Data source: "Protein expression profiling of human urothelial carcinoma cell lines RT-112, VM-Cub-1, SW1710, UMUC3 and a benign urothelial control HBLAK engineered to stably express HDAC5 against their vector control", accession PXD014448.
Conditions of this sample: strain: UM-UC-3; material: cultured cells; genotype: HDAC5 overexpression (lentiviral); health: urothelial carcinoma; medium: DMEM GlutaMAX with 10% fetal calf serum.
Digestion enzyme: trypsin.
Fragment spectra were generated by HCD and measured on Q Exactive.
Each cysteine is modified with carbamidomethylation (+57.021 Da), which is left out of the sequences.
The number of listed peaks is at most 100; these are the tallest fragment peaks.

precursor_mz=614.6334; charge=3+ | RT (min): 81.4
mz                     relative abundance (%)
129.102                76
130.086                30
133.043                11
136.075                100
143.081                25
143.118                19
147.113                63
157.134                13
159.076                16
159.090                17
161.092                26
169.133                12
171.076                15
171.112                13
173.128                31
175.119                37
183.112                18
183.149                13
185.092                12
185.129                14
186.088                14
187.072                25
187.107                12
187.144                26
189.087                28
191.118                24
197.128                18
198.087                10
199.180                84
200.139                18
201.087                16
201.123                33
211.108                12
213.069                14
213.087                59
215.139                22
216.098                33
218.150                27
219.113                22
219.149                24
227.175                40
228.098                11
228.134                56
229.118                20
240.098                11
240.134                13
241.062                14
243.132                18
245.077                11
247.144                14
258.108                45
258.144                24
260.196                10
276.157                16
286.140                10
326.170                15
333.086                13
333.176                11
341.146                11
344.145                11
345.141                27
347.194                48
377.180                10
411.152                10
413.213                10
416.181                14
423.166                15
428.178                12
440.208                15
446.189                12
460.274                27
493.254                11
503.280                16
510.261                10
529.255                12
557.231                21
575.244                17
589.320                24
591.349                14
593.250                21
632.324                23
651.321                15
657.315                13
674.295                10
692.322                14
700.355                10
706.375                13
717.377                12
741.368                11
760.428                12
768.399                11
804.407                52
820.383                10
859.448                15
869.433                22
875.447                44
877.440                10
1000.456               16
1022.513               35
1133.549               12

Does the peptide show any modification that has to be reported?
None.

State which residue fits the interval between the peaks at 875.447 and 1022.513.
The distance between the peaks is 147.066, which fits the residue mass of phenylalanine (F), 147.068.

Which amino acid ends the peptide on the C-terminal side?
The residue is lysine (K).

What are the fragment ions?
129.102 (y1-H2O), 130.086 (y1-NH3), 147.113 (y1), 161.092 (a2), 171.076 (b2-H2O), 189.087 (b2), 228.098 (b3-H2O), 240.098 (internal GEA-H2O), 258.108 (internal GEA), 258.144 (y2-H2O), 276.157 (y2), 345.141 (internal SQE), 347.194 (y3), 428.178 (b5-H2O), 446.189 (b5), 460.274 (y4), 575.244 (b6-H2O), 589.320 (y5), 593.250 (b6), 692.322 (b7), 700.355 (y6-NH3), 717.377 (y6), 804.407 (y7), 820.383 (b8), 875.447 (y8), 1022.513 (y9), 1133.549 (y10-NH3)

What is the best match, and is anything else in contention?
STGEAFVQFASQEIAEK
Probability: 99%
Close rivals: -
Likely also present: VQANLGAPDINIEGLDAK (3+, m/z 613.33): 218.150 (y2), 228.134 (b2), 333.176 (y3), 413.213 (b4), 503.280 (y5), 632.324 (y6), 859.448 (y8)